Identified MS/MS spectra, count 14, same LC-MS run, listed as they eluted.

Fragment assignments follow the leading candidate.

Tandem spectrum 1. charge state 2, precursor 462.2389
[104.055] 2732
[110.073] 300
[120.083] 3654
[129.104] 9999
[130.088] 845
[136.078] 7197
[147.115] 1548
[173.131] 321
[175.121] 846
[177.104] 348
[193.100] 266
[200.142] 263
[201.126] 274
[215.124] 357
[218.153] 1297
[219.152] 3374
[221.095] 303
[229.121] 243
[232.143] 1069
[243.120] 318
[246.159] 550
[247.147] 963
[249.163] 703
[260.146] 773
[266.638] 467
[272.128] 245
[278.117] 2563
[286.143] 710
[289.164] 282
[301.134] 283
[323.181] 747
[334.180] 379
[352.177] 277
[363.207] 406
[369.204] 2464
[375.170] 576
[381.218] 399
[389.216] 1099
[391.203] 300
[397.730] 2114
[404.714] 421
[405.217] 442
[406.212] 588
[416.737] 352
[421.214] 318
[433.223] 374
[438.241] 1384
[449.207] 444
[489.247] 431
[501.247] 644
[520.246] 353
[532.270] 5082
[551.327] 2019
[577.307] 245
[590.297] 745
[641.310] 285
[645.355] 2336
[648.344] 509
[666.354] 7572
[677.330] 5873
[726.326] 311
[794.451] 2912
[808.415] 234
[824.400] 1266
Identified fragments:
175.121 y1
246.159 y2
489.247 y4
590.297 y5
677.330 y6
824.400 y7
247.147 b2
334.180 b3
219.152 a2
120.083 F immonium
Top candidate: VFSTNEAR (0.90)
Modified residues: none; Elemental formula: C39H62N12O14; Error: +13.4 ppm; Matched intensity: 21%; Bonds covered: 6 of 7; Order not fixed by the main ion series: N5-E6
Likely also present: GGYLYHGR (2+), giving y2 232.143, b3 278.117, y3 369.204, b4 391.203, y4 532.270, y5 645.355, y6 808.415

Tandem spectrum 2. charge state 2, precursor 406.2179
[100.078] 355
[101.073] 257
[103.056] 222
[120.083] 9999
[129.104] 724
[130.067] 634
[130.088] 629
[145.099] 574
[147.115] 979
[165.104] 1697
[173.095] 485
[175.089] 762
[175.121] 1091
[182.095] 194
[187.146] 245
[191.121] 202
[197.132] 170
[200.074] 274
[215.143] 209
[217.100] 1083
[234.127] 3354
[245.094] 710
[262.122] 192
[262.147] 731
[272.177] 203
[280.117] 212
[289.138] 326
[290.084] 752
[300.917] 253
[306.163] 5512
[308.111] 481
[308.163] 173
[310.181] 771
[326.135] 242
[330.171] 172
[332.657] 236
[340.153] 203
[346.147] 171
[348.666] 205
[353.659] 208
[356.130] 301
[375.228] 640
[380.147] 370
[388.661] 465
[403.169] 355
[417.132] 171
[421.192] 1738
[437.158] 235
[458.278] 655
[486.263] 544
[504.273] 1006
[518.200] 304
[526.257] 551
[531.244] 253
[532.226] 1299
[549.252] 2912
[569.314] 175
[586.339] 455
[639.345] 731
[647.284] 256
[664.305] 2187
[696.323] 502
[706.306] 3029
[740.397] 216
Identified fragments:
147.115 y1
310.181 y2
526.257 y4
639.345 y5
740.397 y6
173.095 b2
129.104 y1-H2O
130.088 y1-NH3
145.099 a2
Top candidate: ATLTDYK (0.90)
Modified residues: none; Elemental formula: C36H58N8O13; Error: +11.0 ppm; Matched intensity: 10%; Bonds covered: 5 of 6; Order not fixed by the main ion series: T4-D5

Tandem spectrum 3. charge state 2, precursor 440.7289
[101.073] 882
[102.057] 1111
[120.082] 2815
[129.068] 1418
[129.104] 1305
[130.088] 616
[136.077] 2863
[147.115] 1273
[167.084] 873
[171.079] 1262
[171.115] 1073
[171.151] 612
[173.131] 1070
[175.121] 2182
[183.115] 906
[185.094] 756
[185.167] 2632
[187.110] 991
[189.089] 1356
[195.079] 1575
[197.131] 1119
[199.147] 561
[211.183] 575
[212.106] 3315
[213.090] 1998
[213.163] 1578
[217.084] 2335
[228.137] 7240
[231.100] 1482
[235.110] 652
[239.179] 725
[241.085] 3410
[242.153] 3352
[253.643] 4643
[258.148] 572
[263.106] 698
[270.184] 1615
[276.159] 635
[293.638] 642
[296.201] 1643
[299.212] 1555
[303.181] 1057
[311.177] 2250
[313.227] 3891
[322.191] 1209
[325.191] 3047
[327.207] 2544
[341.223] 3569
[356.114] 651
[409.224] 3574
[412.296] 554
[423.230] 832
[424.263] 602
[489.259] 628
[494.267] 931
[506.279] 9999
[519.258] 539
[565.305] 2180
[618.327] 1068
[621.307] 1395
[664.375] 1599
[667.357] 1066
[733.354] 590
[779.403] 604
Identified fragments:
147.115 y1
276.159 y2
423.230 y3
494.267 y4
565.305 y5
664.375 y6
779.403 y7
217.084 b2
129.104 y1-H2O
130.088 y1-NH3
258.148 y2-H2O
189.089 a2
102.057 E immonium
120.082 F immonium
Top candidate: TDVAAFEK (0.90)
Modified residues: none; Elemental formula: C39H61N9O14; Error: +10.7 ppm; Matched intensity: 16%; Bonds covered: 7 of 7; Order not fixed by the main ion series: none

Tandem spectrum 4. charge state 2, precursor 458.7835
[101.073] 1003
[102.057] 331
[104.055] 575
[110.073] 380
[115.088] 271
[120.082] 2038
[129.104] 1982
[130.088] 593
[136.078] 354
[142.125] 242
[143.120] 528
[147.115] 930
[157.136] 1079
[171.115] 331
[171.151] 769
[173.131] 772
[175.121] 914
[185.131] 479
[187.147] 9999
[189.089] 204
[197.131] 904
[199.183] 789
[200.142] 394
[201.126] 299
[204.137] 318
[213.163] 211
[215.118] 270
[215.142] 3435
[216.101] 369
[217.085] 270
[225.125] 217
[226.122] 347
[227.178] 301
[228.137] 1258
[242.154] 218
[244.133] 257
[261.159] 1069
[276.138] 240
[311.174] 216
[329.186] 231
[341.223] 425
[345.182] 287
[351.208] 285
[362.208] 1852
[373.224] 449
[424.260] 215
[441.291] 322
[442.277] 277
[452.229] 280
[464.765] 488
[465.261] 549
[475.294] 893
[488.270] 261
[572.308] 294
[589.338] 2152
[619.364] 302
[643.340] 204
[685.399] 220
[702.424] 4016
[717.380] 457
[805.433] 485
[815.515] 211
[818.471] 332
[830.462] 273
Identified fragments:
147.115 y1
261.159 y2
362.208 y3
475.294 y4
589.338 y5
702.424 y6
815.515 y7
215.142 b2
442.277 b4
129.104 y1-H2O
130.088 y1-NH3
244.133 y2-NH3
345.182 y3-NH3
572.308 y5-NH3
685.399 y6-NH3
197.131 b2-H2O
424.260 b4-H2O
187.147 a2
199.183 internal LI-CO
200.142 internal IN-CO
216.101 internal TN
227.178 internal LI
228.137 internal IN
311.174 internal NIT-H2O
329.186 internal NIT
341.223 internal LIN
Top candidate: TLINITNK (0.99)
Modified residues: none; Elemental formula: C40H73N11O13; Error: +14.7 ppm; Matched intensity: 66%; Bonds covered: 7 of 7; Order not fixed by the main ion series: none

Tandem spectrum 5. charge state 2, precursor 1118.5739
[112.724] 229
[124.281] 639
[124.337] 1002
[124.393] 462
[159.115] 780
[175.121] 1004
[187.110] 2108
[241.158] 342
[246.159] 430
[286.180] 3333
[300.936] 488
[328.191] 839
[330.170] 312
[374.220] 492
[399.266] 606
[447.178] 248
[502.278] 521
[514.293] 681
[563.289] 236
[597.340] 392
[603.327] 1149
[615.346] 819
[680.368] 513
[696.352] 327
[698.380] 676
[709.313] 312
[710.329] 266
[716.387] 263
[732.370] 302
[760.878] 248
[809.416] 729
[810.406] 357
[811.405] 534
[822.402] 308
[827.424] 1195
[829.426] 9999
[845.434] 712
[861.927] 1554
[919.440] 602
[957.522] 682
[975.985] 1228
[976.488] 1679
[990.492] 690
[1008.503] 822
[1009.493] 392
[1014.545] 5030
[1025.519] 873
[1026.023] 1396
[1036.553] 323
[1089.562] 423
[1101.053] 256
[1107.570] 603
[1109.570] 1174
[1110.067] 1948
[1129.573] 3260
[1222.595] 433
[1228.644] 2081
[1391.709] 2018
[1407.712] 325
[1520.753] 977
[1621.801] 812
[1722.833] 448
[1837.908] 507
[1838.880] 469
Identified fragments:
175.121 y1
246.159 y2
374.220 y3
502.278 y4
603.327 y5
732.370 y6
829.426 y7
957.522 y8
1014.545 y9
1129.573 y10
1228.644 y11
1391.709 y12
696.352 y12++
1520.753 y13
760.878 y13++
1621.801 y14
811.405 y14++
861.927 y15++
919.440 y16++
975.985 y17++
1025.519 y18++
187.110 b2
286.180 b3
399.266 b4
514.293 b5
615.346 b6
716.387 b7
845.434 b8
1008.503 b9
1107.570 b10
1222.595 b11
1407.712 b13
698.380 b7-H2O
827.424 b8-H2O
990.492 b9-H2O
1089.562 b10-H2O
159.115 a2
1109.570 prec-H2O++
1110.067 prec-NH3++
328.191 internal VLD
330.170 internal LDT
447.178 internal DTTE
976.488 y17++ isotope
1026.023 y18++ isotope
Top candidate: SVVLDTTEYVDGKPETQQAR (0.99)
Modified residues: none; Elemental formula: C95H154N26O36; Error: +14.0 ppm; Matched intensity: 87%; Bonds covered: 18 of 19; Order not fixed by the main ion series: S1-V2

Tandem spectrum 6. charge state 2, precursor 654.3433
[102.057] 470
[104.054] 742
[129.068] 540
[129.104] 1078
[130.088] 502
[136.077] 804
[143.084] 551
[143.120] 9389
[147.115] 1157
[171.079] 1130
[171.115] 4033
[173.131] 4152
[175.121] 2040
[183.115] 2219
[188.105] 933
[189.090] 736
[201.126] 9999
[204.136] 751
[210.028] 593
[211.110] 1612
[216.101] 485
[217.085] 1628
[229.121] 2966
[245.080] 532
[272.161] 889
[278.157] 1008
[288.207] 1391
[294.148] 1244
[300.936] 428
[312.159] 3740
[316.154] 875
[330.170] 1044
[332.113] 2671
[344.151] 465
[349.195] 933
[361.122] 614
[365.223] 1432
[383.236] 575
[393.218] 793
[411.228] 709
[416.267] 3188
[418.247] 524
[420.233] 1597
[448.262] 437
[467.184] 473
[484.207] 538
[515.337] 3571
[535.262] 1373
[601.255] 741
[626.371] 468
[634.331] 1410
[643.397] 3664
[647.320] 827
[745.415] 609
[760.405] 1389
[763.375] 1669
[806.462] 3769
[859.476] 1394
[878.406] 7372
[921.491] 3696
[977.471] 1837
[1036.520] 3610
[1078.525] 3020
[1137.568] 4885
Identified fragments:
175.121 y1
288.207 y2
416.267 y3
515.337 y4
643.397 y5
806.462 y6
921.491 y7
1036.520 y8
1137.568 y9
171.115 b2
272.161 b3
626.371 y5-NH3
484.207 b5-H2O
143.120 a2
312.159 internal ITD-H2O
330.170 internal ITD
332.113 internal TDD
136.077 Y immonium
Top candidate: GITDDYQVQLR (0.99)
Modified residues: none; Elemental formula: C56H90N16O20; Error: +15.5 ppm; Matched intensity: 45%; Bonds covered: 9 of 10; Order not fixed by the main ion series: G1-I2

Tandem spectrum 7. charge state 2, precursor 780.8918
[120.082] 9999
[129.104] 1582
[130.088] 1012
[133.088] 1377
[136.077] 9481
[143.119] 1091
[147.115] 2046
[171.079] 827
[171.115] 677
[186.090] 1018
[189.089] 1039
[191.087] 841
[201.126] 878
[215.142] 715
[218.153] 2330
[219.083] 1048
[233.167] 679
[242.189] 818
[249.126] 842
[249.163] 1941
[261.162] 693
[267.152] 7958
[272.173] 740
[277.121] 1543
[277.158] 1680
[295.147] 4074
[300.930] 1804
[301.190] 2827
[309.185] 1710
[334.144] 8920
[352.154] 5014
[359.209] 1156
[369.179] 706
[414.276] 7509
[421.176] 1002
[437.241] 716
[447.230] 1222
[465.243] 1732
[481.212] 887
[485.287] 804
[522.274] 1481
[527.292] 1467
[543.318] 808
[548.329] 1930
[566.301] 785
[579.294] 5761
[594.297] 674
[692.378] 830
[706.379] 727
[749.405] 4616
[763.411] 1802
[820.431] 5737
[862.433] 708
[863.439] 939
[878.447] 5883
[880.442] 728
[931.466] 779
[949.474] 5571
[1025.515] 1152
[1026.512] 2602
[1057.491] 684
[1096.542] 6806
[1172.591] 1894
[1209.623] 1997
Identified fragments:
147.115 y1
218.153 y2
414.276 y4
543.318 y5
706.379 y6
763.411 y7
820.431 y8
949.474 y9
1096.542 y10
1209.623 y11
189.089 b2
352.154 b3
465.243 b4
129.104 y1-H2O
130.088 y1-NH3
201.126 y2-NH3
931.466 y9-H2O
171.079 b2-H2O
334.144 b3-H2O
447.230 b4-H2O
594.297 b5-H2O
437.241 a4
143.119 internal VA-CO
171.115 internal VA
233.167 internal LF-CO
249.126 internal FE-CO
249.163 internal YL-CO
261.162 internal LF
277.121 internal FE
277.158 internal YL
120.082 F immonium
136.077 Y immonium
Top candidate: STYLFEGGYEPVAK (0.99)
Modified residues: none; Elemental formula: C73H105N15O23; Error: +11.7 ppm; Matched intensity: 59%; Bonds covered: 11 of 13; Order not fixed by the main ion series: S1-T2, P11-V12

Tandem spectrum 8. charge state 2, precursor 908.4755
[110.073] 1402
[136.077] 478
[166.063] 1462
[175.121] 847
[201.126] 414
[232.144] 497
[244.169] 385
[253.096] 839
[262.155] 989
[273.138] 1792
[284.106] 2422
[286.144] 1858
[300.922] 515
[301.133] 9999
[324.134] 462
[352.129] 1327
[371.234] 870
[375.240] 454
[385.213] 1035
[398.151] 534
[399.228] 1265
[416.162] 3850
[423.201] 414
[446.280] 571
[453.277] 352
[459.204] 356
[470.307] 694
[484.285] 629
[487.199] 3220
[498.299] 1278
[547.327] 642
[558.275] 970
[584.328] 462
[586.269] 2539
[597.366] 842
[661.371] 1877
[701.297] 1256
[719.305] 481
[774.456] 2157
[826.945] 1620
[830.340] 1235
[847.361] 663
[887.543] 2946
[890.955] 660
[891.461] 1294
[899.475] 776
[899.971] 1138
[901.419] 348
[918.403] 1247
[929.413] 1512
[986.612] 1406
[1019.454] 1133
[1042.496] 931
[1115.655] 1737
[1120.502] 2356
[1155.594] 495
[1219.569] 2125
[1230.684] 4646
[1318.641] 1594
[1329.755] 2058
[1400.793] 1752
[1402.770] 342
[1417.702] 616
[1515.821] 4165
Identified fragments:
175.121 y1
262.155 y2
375.240 y3
446.280 y4
547.327 y5
661.371 y6
774.456 y7
887.543 y8
986.612 y9
1115.655 y10
1230.684 y11
1329.755 y12
1400.793 y13
1515.821 y14
826.945 y15++
301.133 b2
416.162 b3
487.199 b4
586.269 b5
701.297 b6
830.340 b7
929.413 b8
1042.496 b9
398.151 b3-H2O
273.138 a2
459.204 a4
558.275 a5
901.419 a8
899.475 prec-H2O++
899.971 prec-NH3++
201.126 internal IS
253.096 internal HD
286.144 internal DAV
324.134 internal HDA
423.201 internal HDAV
110.073 H immonium
136.077 Y immonium
Top candidate: YHDAVDEVLLNTAISR (0.99)
Modified residues: none; Elemental formula: C79H126N22O27; Error: +11.1 ppm; Matched intensity: 70%; Bonds covered: 15 of 15; Order not fixed by the main ion series: none

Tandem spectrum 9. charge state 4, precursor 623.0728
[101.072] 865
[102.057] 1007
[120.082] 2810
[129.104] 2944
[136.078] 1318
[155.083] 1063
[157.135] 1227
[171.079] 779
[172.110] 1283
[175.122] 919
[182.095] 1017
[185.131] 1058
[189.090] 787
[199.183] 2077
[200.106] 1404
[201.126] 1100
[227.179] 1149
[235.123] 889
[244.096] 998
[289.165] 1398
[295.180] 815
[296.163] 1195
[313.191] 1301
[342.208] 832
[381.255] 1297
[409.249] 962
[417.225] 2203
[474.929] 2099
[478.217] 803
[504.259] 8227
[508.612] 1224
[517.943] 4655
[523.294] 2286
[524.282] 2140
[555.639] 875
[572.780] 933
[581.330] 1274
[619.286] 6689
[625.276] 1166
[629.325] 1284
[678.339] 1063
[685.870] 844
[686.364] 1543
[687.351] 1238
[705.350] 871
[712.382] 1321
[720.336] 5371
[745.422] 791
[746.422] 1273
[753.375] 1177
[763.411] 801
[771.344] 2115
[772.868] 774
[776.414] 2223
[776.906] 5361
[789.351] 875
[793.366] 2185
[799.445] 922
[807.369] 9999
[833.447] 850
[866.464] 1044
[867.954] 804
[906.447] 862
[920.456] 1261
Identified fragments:
175.122 y1
289.165 y2
417.225 y3
504.259 y4
619.286 y5
720.336 y6
807.369 y7
920.456 y8
772.868 y13++
200.106 b2
313.191 b3
789.351 y7-H2O
182.095 b2-H2O
295.180 b3-H2O
296.163 b3-NH3
409.249 b4-NH3
523.294 b5-H2O
524.282 b5-NH3
686.364 b6-H2O
799.445 b7-H2O
581.330 b10-H2O++
712.382 b12-NH3++
776.414 b13-H2O++
776.906 b13-NH3++
833.447 b14-NH3++
101.072 a1
172.110 a2
157.135 internal AL-CO
171.079 internal ST-H2O
185.131 internal AL
189.090 internal ST
199.183 internal LI-CO
201.126 internal LS
227.179 internal LI
235.123 internal PH
244.096 internal NE
342.208 internal LID
625.276 internal PHFNE
102.057 E immonium
120.082 F immonium
136.078 Y immonium
Top candidate: QALIDYLKPHFNELSTDSQNR (0.99)
Modified residues: none; Elemental formula: C109H169N31O36; Error: +11.0 ppm; Matched intensity: 72%; Bonds covered: 11 of 20; Order not fixed by the main ion series: Q1-A2, I4-K8, P9-E13

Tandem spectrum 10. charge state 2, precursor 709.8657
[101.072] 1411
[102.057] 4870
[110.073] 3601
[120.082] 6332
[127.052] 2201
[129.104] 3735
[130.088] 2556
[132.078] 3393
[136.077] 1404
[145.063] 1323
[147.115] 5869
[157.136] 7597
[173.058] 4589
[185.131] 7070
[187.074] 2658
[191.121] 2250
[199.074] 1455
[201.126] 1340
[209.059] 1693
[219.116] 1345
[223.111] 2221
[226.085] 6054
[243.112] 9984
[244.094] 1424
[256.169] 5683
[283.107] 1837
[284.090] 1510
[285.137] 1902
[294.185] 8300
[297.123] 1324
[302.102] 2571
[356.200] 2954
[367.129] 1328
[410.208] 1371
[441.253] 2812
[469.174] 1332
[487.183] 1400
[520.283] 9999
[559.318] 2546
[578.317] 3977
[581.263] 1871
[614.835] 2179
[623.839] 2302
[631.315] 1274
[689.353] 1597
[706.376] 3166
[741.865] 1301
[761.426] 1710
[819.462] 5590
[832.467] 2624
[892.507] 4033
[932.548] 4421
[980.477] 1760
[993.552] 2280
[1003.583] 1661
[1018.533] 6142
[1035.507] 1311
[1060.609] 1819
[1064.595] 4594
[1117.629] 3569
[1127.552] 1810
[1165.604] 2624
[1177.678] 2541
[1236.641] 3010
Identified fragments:
147.115 y1
294.185 y2
441.253 y3
578.317 y4
706.376 y5
819.462 y6
932.548 y7
1003.583 y8
1060.609 y9
1117.629 y10
559.318 y10++
623.839 y11++
173.058 b2
302.102 b3
487.183 b6
129.104 y1-H2O
130.088 y1-NH3
689.353 y5-NH3
614.835 y11-H2O++
284.090 b3-H2O
469.174 b6-H2O
145.063 a2
226.085 internal EGG-H2O
244.094 internal EGG
101.072 Q immonium
102.057 E immonium
110.073 H immonium
120.082 F immonium
Top candidate: GDEGGALLQHFFK (0.99)
Modified residues: none; Elemental formula: C65H95N17O19; Error: +12.6 ppm; Matched intensity: 46%; Bonds covered: 11 of 12; Order not fixed by the main ion series: G1-D2

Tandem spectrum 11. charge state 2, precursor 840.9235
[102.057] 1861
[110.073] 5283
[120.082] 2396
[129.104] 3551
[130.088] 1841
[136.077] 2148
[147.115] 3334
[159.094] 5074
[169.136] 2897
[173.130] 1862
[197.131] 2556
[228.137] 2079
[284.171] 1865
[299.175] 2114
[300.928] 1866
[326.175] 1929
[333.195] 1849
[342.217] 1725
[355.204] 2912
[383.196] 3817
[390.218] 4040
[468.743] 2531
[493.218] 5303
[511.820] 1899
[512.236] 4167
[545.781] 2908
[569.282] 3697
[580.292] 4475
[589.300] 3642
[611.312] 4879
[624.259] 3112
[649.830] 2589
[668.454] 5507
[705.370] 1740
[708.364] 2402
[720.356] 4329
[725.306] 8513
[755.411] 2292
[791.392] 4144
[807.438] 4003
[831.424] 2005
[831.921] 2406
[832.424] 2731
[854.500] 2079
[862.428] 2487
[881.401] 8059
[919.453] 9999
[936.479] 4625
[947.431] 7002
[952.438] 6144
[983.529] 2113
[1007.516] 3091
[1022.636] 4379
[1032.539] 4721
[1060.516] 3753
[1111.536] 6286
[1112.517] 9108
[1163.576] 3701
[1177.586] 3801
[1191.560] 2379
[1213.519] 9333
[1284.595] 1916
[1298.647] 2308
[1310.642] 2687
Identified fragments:
147.115 y1
284.171 y2
755.411 y6
983.529 y8
1298.647 y10
649.830 y10++
383.196 b4
569.282 b5
1284.595 b11
129.104 y1-H2O
130.088 y1-NH3
355.204 a4
831.921 prec-H2O++
832.424 prec-NH3++
102.057 E immonium
110.073 H immonium
159.094 W immonium
Top candidate: [Gln->pyro-Glu]-QASIWEEVKDDLHK (0.99)
Modified residues: cyclisation to pyroglutamate on the N-terminus; Elemental formula: C75H113N19O25; Error: +10.1 ppm; Matched intensity: 21%; Bonds covered: 7 of 13; Order not fixed by the main ion series: Q1-I4, E7-V8, K9-D11
Likely also present: GVAAAFMLGAAGAQMGTR (2+), giving b3 228.137, b4 299.175, y7 720.356, y8 791.392, y9 862.428, y10 919.453, y11 1032.539, y12 1163.576, y13 1310.642

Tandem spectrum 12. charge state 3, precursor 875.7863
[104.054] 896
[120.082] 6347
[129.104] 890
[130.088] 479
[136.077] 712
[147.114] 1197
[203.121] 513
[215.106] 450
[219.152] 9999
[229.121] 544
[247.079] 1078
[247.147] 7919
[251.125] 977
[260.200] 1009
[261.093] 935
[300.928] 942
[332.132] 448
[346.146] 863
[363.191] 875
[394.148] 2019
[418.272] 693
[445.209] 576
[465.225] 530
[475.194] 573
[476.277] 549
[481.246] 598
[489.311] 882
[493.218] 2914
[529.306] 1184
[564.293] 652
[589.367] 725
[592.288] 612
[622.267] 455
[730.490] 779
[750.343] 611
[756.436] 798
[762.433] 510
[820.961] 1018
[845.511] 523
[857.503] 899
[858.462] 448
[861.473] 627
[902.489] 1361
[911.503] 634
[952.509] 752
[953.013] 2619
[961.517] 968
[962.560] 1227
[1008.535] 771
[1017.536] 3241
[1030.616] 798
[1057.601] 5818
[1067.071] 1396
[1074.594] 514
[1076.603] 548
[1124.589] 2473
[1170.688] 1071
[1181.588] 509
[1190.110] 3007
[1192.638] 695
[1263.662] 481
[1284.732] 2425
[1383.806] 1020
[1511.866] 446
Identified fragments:
147.114 y1
260.200 y2
418.272 y4
489.311 y5
730.490 y7
1057.601 y10
529.306 y10++
1170.688 y11
1284.732 y12
1383.806 y13
1511.866 y14
756.436 y14++
820.961 y15++
902.489 y16++
953.013 y17++
1017.536 y18++
1067.071 y19++
1124.589 y20++
1190.110 y21++
247.147 b2
493.218 b4
592.288 b5
129.104 y1-H2O
130.088 y1-NH3
1008.535 y18-H2O++
1181.588 y21-NH3++
219.152 a2
465.225 a4
564.293 a5
215.106 internal DV
229.121 internal VE
247.079 internal MD
346.146 internal MDV
394.148 internal FMD
475.194 internal MDVE
104.054 M immonium
120.082 F immonium
136.077 Y immonium
Top candidate: VFMDVETYEQVNLPDDKIASALK (0.99)
Modified residues: none; Elemental formula: C117H185N27O39S; Error: +12.4 ppm; Matched intensity: 80%; Bonds covered: 17 of 22; Order not fixed by the main ion series: V1-F2, P14-D16, K17-I18, S20-A21
Likely also present: MEANLDNPYILITDK (2+), giving b2 261.093, b3 332.132, y3 363.191, y4 476.277, y5 589.367

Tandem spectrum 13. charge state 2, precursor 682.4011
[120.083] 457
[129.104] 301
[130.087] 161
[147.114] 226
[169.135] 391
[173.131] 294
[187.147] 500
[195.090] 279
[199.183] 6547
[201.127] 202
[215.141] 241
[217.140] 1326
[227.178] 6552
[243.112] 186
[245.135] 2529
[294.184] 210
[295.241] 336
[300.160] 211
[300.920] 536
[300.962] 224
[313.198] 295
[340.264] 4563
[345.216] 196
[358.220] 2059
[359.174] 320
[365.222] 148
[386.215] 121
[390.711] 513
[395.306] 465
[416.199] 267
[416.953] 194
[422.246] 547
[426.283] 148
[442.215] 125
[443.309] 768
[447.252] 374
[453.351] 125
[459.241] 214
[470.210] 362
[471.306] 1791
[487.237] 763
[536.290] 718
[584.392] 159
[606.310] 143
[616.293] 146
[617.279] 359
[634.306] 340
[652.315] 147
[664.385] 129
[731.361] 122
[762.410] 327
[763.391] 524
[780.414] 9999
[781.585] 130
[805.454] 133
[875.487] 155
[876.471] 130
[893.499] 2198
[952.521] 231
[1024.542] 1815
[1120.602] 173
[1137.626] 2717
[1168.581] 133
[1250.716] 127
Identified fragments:
147.114 y1
294.184 y2
365.222 y3
422.246 y4
536.290 y5
780.414 y7
390.711 y7++
893.499 y8
447.252 y8++
1024.542 y9
1137.626 y10
1250.716 y11
227.178 b2
340.264 b3
471.306 b4
584.392 b5
129.104 y1-H2O
130.087 y1-NH3
763.391 y7-NH3
876.471 y8-NH3
1120.602 y10-NH3
199.183 a2
443.309 a4
217.140 internal LM-CO
243.112 internal NGA
245.135 internal LM
358.220 internal ILM
359.174 internal PFN
416.199 internal PFNG
487.237 internal PFNGA
634.306 internal PFNGAF
120.083 F immonium
Top candidate: IILMIPFNGAFK (0.99)
Modified residues: none; Elemental formula: C67H106N14O14S; Error: +10.5 ppm; Matched intensity: 87%; Bonds covered: 10 of 11; Order not fixed by the main ion series: P6-F7

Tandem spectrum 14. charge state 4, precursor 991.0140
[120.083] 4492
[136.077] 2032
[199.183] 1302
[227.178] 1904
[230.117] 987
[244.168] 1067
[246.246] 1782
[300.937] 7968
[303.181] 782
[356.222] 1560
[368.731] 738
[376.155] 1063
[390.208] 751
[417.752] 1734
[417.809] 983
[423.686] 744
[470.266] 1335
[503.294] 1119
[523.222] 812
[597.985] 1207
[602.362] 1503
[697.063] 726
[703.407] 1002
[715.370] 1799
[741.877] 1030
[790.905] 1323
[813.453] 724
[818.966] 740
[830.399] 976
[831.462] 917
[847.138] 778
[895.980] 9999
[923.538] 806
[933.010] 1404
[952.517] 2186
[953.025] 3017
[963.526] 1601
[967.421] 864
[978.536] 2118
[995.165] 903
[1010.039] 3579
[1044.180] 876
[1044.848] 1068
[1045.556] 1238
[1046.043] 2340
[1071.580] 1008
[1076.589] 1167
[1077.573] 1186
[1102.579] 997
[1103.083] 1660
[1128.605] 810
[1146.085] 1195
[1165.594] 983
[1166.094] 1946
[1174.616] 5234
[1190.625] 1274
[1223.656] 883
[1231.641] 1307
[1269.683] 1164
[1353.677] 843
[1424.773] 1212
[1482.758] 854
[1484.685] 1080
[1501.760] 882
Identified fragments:
303.181 y3
715.370 y6
830.399 y7
790.905 y15++
895.980 y17++
952.517 y18++
1010.039 y19++
1045.556 y20++
1102.579 y21++
1146.085 y22++
1174.616 y23++
995.165 y28+++
1044.180 y29+++
227.178 b2
356.222 b3
503.294 b4
602.362 b5
703.407 b6
831.462 b7
978.536 b8
1190.625 b10
1353.677 b11
1165.594 y23-H2O++
1166.094 y23-NH3++
813.453 b7-H2O
1482.758 b12-H2O
199.183 a2
230.117 internal TQ
376.155 internal PDY
390.208 internal LEF
523.222 internal FPDY
120.083 F immonium
136.077 Y immonium
953.025 y18++ isotope
1103.083 y21++ isotope
Top candidate: LLEFVTQFPDYFIGSNADLPIVGGSILSHDHFQAGR (0.99)
Modified residues: none; Elemental formula: C183H270N46O53; Error: +10.7 ppm; Matched intensity: 62%; Bonds covered: 20 of 35; Order not fixed by the main ion series: P9-D10, F12-I13, P20-I21, V22-H29, H31-Q33, A34-R36

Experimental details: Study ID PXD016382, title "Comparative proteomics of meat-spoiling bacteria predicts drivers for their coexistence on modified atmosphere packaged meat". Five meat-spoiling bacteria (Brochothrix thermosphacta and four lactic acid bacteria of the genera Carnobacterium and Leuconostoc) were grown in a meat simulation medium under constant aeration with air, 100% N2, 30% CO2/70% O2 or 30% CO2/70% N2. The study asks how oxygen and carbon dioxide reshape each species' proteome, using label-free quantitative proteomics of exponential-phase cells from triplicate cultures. Sample details: material: bacterial cells; medium: meat simulation medium; time: exponential growth phase. The protein sample was treated with trypsin for digestion. Fragment spectra were generated by HCD and measured on Q Exactive HF-X.